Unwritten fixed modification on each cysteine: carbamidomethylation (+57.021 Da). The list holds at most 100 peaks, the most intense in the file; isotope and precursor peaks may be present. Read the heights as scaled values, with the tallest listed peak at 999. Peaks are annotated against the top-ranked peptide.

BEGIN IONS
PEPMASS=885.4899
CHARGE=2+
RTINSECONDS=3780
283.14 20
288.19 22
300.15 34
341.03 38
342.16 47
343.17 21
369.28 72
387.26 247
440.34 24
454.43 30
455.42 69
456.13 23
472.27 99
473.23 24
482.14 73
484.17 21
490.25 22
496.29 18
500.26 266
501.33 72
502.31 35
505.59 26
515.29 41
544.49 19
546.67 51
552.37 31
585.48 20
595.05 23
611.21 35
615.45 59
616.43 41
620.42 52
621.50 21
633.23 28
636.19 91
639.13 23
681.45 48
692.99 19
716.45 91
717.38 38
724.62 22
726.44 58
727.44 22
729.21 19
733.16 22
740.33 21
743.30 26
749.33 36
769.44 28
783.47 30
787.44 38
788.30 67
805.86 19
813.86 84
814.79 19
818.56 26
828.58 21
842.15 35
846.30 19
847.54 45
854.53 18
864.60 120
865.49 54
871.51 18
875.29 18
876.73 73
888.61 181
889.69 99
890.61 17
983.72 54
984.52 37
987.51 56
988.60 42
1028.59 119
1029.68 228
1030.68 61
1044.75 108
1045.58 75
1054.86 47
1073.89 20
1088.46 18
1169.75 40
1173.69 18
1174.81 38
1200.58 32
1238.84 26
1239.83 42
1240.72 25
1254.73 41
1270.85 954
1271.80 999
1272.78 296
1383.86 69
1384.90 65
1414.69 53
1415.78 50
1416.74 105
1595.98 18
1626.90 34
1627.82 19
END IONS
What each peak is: y2 (288.19); b4 or y3 (387.26); a5 (472.27); b5 (500.26); b5 M+1 (501.33); y5 (615.45); y12 2+ (636.19); y6 (716.45); y6 M+1 (717.38); b7 (726.44); b7 M+1 (727.44); y7-H2O (769.44); b8 (783.47); y7 (787.44); b9-H2O (864.60); b9-H2O M+1 (865.49); y8 (888.61); y8 M+1 (889.69); b10 (983.72); y9 (987.51); y9 M+1 (988.60); y10 (1044.75); y10 M+1 (1045.58); y12 (1270.85); b16 (1595.98)
Suggested sequence: LSGELPEGVTATDLVLR 99%
PTMs: none | Monoisotopic mass: 1768.9571 Da | Intensity explained: 41% | Bond coverage: 9 of 16 | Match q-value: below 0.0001 | Source protein: Aconitate hydratase (acnA, U1GJL3) | Position in protein: 249-265 | Protein's organism: Cutibacterium granulosum | Precursor neutral mass: 1768.965 Da | Residues the ladder does not order: L1-L5, P6-E7, D13-V15

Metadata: Organism of origin: Cutibacterium granulosum DSM 20700. Proteins were subjected to digestion with trypsin. Acquired on Orbitrap Fusion Lumos with CID. Low-resolution MS/MS; allow 0.5 m/z on fragment masses.